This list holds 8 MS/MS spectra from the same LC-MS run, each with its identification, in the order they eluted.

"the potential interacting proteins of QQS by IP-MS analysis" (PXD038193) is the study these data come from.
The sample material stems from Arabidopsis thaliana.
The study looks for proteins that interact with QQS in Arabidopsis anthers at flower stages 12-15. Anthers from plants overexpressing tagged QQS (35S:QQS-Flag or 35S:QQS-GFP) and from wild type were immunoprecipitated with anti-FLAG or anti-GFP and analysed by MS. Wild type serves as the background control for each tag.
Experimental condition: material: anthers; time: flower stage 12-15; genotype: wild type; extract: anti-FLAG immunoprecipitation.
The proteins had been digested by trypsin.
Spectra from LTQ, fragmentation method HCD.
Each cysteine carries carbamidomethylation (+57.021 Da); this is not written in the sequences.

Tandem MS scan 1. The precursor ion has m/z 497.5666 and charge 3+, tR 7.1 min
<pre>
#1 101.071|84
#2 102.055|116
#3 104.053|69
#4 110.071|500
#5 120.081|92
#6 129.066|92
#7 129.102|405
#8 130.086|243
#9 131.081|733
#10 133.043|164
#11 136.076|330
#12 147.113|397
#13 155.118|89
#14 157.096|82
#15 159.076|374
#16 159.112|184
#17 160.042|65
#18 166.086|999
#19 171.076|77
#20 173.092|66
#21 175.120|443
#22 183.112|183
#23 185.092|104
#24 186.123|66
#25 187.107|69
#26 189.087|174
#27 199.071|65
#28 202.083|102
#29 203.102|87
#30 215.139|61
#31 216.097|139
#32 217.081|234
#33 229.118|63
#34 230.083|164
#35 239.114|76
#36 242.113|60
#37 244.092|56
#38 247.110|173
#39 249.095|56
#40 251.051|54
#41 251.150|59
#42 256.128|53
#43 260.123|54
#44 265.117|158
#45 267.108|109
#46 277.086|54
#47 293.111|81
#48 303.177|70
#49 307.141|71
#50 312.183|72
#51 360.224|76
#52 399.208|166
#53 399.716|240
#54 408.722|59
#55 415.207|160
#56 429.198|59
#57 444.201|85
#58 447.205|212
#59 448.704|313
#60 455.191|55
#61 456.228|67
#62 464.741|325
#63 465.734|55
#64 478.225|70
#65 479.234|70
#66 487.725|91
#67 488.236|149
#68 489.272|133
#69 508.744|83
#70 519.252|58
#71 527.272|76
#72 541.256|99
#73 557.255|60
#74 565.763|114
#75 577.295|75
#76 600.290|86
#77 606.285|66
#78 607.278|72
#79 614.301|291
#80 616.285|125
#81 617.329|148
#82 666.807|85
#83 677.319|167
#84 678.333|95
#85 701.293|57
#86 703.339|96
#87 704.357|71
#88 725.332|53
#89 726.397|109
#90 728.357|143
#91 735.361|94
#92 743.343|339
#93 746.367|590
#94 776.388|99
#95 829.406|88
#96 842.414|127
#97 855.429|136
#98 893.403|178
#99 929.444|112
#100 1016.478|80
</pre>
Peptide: SATTNSSVESQSHR
Confidence: 99%
Bond coverage: 12 of 13
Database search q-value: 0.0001
Peak labels: y1 (175.120) | y2 (312.183) | y3 (399.208) | y4 (527.272) | y5 (614.301) | y6 (743.343) | y7 (842.414) | y8 (929.444) | y9 (1016.478) | y9++ (508.744) | y10++ (565.763) | y11++ (616.285) | y12++ (666.807) | b2 (159.076) | b3 (260.123) | y6-H2O (725.332) | y8-H2O++ (456.228) | y10-NH3++ (557.255) | y11-H2O++ (607.278) | b3-H2O (242.113) | a2 (131.081) | imm(Q) (101.071) | imm(E) (102.055) | imm(H) (110.071)

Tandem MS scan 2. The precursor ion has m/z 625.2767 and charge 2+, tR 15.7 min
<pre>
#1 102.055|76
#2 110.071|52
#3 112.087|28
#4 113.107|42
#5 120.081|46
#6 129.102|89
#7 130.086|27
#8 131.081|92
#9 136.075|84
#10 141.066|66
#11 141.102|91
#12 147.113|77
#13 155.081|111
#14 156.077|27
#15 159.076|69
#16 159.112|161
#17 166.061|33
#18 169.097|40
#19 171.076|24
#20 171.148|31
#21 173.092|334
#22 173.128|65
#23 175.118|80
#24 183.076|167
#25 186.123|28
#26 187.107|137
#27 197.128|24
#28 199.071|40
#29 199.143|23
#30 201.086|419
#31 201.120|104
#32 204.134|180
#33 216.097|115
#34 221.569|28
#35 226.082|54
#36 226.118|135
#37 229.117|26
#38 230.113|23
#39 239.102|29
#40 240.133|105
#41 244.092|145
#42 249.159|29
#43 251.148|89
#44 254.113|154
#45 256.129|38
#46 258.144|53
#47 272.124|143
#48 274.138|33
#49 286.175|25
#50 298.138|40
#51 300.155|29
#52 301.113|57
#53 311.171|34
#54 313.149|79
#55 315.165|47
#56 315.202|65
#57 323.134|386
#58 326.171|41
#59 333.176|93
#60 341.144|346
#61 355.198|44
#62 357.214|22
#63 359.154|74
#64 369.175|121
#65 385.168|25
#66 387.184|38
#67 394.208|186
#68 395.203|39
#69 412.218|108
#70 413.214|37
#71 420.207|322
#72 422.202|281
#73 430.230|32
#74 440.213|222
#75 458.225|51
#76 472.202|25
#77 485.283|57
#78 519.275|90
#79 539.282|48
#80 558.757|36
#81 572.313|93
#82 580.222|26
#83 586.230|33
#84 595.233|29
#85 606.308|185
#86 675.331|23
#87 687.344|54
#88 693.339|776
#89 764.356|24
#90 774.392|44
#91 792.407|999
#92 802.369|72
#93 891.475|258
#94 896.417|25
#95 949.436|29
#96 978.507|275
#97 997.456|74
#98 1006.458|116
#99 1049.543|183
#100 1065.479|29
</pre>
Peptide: NEGFDDSPVNR
Confidence: 90%
Bond coverage: 7 of 10
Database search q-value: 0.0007
Peak labels: y1 (175.118) | y4 (485.283) | y5 (572.313) | y6 (687.344) | y7 (802.369) | y8 (949.436) | y9 (1006.458) | b2 (244.092) | b3 (301.113) | b2-H2O (226.082) | a2 (216.097) | imm(E) (102.055) | imm(R-NH3) (112.087) | imm(F) (120.081)
Another precursor seems to contribute: EAASVVSSVSEGK (2+), giving y1 (147.113) | b2 (201.086) | y2 (204.134) | b3 (272.124) | y3 (333.176) | b4 (359.154) | y4 (420.207) | b5 (458.225) | y5 (519.275) | y6 (606.308) | y7 (693.339) | y8 (792.407) | y9 (891.475) | y10 (978.507) | y11 (1049.543)

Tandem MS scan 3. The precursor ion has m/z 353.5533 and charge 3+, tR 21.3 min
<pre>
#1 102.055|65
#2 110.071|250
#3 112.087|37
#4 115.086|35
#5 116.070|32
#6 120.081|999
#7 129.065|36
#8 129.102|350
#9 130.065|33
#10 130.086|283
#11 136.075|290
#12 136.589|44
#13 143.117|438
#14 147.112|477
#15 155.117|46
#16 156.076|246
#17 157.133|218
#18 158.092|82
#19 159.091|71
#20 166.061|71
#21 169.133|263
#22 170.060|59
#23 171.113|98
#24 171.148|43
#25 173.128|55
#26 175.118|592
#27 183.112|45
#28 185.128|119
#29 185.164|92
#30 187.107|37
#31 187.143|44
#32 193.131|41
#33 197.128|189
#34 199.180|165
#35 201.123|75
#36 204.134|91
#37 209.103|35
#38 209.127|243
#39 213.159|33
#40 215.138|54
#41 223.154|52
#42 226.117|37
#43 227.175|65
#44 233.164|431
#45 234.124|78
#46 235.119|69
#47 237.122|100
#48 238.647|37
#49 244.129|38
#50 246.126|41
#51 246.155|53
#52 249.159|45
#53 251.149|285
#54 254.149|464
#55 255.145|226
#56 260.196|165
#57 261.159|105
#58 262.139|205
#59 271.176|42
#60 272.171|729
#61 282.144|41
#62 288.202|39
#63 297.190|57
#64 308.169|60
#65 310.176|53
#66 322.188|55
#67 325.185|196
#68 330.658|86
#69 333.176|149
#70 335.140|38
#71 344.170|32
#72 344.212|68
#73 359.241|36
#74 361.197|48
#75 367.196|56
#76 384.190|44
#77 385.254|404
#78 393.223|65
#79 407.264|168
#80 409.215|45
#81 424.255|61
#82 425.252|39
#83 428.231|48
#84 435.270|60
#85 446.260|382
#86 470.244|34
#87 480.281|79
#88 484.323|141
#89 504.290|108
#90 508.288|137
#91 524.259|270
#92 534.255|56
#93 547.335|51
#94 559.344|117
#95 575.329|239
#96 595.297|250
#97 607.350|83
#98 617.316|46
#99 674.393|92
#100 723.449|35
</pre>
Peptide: LHPVGAVLPR
Confidence: 99%
Bond coverage: 6 of 9
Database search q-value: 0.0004
Peak labels: y1 (175.118) | y2 (272.171) | y2++ (136.589) | y3 (385.254) | y3++ (193.131) | y4 (484.323) | b2 (251.149) | b5 (504.290) | b6 (575.329) | b7 (674.393) | y1-NH3 (158.092) | y2-NH3 (255.145) | a2 (223.154) | a6 (547.335) | internal PVG (254.149) | internal PVGA (325.185) | internal PVGAV (424.255) | imm(H) (110.071) | imm(R-NH3) (112.087)

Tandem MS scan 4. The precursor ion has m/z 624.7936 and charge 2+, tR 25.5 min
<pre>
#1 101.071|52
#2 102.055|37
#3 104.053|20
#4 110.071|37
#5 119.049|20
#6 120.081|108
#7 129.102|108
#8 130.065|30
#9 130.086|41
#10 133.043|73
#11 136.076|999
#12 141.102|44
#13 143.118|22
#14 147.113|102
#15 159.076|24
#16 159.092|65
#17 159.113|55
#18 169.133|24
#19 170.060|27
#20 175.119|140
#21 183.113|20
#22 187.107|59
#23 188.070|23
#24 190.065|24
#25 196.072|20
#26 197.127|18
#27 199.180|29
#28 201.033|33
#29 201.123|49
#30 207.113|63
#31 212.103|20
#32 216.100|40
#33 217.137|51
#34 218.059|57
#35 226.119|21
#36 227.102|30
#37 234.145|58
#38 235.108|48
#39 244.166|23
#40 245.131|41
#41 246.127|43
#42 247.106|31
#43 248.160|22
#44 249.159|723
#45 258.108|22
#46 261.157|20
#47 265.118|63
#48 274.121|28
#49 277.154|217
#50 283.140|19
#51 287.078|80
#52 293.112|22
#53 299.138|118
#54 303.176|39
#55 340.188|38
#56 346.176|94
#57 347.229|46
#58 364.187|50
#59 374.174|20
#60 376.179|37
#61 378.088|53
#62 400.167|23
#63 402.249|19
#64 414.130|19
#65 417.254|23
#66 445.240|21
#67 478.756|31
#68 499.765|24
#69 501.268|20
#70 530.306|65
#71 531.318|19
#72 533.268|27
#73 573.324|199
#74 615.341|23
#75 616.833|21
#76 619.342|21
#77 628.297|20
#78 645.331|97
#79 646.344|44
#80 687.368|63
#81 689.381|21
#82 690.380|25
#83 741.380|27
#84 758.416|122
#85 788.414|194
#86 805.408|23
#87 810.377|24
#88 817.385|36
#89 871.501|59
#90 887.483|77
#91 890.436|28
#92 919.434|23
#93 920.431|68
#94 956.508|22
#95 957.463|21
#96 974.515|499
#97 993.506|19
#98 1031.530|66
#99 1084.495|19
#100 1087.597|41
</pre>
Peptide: GCCLLDQVQR
Confidence: 90%
Bond coverage: 8 of 9
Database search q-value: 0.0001
Peak labels: y1 (175.119) | y2 (303.176) | y3 (402.249) | y4 (530.306) | y5 (645.331) | y6 (758.416) | y7 (871.501) | y8 (1031.530) | b2 (218.059) | b3 (378.088) | a2 (190.065) | imm(Q) (101.071) | imm(C(cam)) (133.043)

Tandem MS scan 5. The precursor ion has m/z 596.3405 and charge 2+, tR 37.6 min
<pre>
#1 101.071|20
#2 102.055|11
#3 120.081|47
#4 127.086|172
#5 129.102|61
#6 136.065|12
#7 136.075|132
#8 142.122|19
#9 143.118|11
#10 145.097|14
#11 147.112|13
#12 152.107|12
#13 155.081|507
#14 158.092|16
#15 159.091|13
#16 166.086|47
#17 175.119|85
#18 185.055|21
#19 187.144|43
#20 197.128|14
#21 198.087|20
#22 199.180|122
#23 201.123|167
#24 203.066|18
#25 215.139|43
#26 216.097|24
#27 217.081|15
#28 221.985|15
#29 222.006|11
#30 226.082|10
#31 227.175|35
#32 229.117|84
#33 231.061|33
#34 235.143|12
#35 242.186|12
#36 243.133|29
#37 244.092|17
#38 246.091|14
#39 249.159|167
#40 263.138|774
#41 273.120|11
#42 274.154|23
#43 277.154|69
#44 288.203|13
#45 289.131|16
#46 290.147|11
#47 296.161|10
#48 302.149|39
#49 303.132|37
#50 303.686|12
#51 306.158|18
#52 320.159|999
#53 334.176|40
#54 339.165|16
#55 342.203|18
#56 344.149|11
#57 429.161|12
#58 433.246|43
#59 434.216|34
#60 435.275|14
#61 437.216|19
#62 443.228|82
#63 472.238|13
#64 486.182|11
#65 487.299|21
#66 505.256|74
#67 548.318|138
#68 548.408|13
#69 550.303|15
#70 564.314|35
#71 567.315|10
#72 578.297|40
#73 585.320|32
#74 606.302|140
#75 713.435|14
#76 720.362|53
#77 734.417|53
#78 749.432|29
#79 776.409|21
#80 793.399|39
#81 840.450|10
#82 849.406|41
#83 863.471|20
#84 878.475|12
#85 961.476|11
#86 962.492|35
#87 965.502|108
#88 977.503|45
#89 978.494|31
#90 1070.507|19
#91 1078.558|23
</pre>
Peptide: LISEYVAQLR
Confidence: 90%
Bond coverage: 7 of 9
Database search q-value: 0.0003
Peak labels: y1 (175.119) | y2 (288.203) | y4 (487.299) | y6 (749.432) | y7 (878.475) | y8 (965.502) | b2 (227.175) | b7 (776.409) | y1-NH3 (158.092) | a2 (199.180) | imm(Q) (101.071) | imm(E) (102.055) | imm(Y) (136.075)
Another precursor seems to contribute: DDLKLPTDDGLTAQMR (3+), giving b2 (231.061) | y2 (306.158) | y3 (434.216) | b4 (472.238) | y4 (505.256) | b5 (585.320) | y5 (606.302)

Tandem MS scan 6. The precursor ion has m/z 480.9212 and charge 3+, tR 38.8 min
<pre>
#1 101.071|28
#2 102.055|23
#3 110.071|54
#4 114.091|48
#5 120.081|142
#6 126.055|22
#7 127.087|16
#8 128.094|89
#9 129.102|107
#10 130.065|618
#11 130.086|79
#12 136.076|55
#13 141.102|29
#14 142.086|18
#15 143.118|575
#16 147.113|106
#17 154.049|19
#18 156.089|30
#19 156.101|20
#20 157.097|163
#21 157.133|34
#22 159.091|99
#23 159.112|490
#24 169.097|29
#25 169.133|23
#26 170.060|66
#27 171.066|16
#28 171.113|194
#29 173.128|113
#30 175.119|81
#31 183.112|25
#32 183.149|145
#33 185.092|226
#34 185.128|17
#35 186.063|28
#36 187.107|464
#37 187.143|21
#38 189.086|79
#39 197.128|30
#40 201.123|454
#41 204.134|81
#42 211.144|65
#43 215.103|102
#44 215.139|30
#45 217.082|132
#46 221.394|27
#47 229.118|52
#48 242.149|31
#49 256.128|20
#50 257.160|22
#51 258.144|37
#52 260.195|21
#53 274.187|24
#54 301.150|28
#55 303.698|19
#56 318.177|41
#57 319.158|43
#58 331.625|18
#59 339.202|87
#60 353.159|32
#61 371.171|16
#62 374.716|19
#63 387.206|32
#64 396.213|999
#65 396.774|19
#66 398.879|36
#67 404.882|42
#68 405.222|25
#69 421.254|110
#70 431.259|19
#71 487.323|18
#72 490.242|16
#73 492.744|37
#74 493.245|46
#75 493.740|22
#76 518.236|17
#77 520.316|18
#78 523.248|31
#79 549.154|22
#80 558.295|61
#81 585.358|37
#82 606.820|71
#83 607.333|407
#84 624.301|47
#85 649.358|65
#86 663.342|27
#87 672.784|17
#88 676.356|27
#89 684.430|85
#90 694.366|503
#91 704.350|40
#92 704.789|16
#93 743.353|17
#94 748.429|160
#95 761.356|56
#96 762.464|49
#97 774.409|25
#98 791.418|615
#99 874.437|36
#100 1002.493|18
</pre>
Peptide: DLPLQIHTGFGDK
Confidence: 90%
Bond coverage: 9 of 12
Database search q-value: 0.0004
Peak labels: y1 (147.113) | y3 (319.158) | y5 (523.248) | y6 (624.301) | y7 (761.356) | y8 (874.437) | y9 (1002.493) | y10++ (558.295) | y11++ (606.820) | y11+++ (404.882) | b2 (229.118) | y1-H2O (129.102) | y1-NH3 (130.086) | y3-H2O (301.150) | y7-H2O (743.353) | y9-H2O++ (492.744) | y9-NH3++ (493.245) | a2 (201.123) | imm(Q) (101.071) | imm(H) (110.071) | imm(F) (120.081)

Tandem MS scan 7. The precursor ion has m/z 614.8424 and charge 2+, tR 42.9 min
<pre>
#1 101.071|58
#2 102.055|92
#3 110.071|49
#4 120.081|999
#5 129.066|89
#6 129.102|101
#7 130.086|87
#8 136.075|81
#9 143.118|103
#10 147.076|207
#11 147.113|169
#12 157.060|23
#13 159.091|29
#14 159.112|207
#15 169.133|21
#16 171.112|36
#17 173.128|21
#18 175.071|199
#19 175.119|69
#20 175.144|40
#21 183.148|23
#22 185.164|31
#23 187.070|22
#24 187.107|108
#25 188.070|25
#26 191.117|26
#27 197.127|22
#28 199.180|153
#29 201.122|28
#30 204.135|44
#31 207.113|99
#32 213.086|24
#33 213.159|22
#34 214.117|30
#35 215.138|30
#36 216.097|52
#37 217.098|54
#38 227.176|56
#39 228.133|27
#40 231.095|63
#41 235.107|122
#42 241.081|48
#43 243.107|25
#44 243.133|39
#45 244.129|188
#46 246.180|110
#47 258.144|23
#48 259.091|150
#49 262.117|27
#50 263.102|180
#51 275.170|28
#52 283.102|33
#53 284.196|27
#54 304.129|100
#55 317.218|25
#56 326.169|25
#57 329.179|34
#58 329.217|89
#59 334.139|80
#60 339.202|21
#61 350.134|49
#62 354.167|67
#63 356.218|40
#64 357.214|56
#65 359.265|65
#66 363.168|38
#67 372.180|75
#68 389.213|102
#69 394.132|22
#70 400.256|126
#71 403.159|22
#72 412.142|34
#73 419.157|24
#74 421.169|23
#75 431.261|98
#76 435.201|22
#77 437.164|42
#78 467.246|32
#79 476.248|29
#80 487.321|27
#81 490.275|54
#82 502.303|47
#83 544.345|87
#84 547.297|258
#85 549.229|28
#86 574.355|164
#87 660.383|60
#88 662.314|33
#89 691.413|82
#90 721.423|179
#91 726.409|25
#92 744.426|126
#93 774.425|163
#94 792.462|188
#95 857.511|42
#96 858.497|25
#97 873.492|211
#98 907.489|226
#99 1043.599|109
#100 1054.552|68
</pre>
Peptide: EELIELINQK
Confidence: 90%
Bond coverage: 7 of 9
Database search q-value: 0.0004
Peak labels: y1 (147.113) | y2 (275.170) | y3 (389.213) | y4 (502.303) | y6 (744.426) | y7 (857.511) | b2 (259.091) | b3 (372.180) | y1-H2O (129.102) | y1-NH3 (130.086) | y2-NH3 (258.144) | y6-H2O (726.409) | b2-H2O (241.081) | b3-H2O (354.167) | b4-H2O (467.246) | a1 (102.055) | a2 (231.095) | imm(Q) (101.071)
Another precursor seems to contribute: SSFDAFSQIVK (2+), giving b2 (175.071) | y2 (246.180) | y3 (359.265) | b4 (437.164) | y4 (487.321) | y5 (574.355) | y6 (721.423) | y7 (792.462) | y8 (907.489) | y9 (1054.552)

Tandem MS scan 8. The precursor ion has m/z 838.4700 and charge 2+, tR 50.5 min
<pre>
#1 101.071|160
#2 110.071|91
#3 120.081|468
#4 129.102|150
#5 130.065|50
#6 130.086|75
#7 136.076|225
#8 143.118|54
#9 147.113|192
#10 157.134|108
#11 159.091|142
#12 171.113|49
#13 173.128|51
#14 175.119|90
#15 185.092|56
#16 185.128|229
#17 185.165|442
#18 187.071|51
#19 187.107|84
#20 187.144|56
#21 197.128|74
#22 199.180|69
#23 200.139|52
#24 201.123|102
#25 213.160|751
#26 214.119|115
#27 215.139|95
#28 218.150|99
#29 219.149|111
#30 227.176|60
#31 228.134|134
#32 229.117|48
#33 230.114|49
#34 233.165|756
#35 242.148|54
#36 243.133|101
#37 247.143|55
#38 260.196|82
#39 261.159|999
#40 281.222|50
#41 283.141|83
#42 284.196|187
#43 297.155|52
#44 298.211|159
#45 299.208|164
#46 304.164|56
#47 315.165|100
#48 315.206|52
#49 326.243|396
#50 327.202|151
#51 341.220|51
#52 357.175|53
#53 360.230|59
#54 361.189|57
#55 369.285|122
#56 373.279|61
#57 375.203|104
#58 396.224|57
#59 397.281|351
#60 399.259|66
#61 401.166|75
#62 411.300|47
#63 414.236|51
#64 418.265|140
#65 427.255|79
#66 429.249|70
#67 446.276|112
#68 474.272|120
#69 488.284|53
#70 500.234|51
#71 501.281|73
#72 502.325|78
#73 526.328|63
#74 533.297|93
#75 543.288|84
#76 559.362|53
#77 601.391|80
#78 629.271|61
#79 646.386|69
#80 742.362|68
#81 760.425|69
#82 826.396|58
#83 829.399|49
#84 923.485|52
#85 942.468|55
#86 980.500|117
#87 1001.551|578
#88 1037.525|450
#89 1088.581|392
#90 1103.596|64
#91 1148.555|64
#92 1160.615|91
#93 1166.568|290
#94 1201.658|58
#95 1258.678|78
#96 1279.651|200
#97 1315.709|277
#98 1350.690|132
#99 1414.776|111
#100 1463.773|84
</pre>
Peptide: IVLALEGGYNLDSIAK
Confidence: 99%
Bond coverage: 12 of 15
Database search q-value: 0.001
Peak labels: y1 (147.113) | y2 (218.150) | y4 (418.265) | y5 (533.297) | y7 (760.425) | y8 (923.485) | y9 (980.500) | y10 (1037.525) | y11 (1166.568) | y12 (1279.651) | y13 (1350.690) | y14 (1463.773) | b2 (213.160) | b3 (326.243) | b4 (397.281) | b12 (1258.678) | y1-H2O (129.102) | y1-NH3 (130.086) | y2-H2O (200.139) | y2-NH3 (201.123) | y11-H2O (1148.555) | a2 (185.165) | a4 (369.285) | internal VLA (284.196) | internal LAL (298.211) | internal LEGG (357.175) | internal LALE (427.255) | imm(Y) (136.076)